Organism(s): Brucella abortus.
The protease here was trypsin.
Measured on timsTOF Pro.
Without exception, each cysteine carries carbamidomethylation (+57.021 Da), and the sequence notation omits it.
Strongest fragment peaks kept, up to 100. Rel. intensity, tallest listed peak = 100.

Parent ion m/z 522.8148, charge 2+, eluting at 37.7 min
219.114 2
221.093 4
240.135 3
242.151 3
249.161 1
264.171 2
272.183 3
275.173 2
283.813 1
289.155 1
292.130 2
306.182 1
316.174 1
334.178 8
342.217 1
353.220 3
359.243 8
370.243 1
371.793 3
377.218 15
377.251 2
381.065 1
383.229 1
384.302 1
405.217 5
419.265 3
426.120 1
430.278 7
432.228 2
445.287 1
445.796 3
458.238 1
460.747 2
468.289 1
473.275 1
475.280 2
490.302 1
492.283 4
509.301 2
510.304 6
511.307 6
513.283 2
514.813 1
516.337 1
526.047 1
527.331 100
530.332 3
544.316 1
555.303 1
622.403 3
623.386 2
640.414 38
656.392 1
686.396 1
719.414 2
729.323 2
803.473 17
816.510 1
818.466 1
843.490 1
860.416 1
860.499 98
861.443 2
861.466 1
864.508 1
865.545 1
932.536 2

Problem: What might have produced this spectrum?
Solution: AIGYLPAALR 0.99

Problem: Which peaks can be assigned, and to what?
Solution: 527.33 y5 | 860.50 y8 | 640.41 y6 | 803.47 y7 | 377.22 a4 | 359.24 y3 | 334.18 IGY internal | 430.28 y4 | 510.30 y5-NH3 | 405.22 b4 | 221.09 GY internal | 242.15 b3 | 240.14 PAA internal | 353.22 LPAA internal | 623.39 y6-NH3 | 264.17 y5++ | 686.40 b7 | 342.22 y3-NH3

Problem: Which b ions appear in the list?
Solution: b3, b4 and b7.

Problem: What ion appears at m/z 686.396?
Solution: That's b7 at m/z 686.396, in other words the first 7 residues (AIGYLPA), charge 1+.